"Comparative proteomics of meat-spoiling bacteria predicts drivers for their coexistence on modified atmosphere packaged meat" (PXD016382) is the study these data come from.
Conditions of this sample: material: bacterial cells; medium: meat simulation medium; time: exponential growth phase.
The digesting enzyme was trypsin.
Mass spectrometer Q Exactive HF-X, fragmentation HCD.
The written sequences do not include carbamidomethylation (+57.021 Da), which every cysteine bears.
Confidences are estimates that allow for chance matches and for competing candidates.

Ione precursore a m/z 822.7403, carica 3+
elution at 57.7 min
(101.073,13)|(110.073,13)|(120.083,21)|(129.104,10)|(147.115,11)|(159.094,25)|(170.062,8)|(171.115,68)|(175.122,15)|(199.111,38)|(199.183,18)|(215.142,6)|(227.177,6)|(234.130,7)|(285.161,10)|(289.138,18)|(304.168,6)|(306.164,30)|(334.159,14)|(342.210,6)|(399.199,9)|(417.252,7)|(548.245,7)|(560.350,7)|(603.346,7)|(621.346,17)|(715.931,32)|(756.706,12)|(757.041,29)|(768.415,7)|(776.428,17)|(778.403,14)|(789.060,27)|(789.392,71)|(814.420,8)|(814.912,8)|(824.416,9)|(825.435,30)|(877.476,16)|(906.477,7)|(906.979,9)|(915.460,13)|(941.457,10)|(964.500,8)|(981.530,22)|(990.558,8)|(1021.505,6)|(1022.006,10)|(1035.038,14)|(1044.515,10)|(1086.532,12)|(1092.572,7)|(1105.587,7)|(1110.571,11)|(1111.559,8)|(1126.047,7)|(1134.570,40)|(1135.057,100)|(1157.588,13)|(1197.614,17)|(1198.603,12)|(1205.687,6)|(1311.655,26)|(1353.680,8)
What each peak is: 110.073 Imm-H; 120.083 Imm-F; 171.115 a2; 175.122 y1; 199.111 b2; 304.168 int GVF; 756.706 y20(3+); 757.041 y20(3+) iso1; 778.403 y7; 789.060 y21(3+); 789.392 y21(3+) iso1; 906.477 y16(2+); 906.979 y16(2+) iso1; 915.460 y8; 1021.505 y18(2+); 1022.006 y18(2+) iso1; 1126.047 y20-NH3(2+); 1157.588 y10
Top hit: TPPEDDTGVFHILEHSVLCGSR
How sure: 90%
PTMs: only the fixed ones
Formula: C106H164N30O36S
Precursor error: +14.0 ppm
Intensity explained: 36%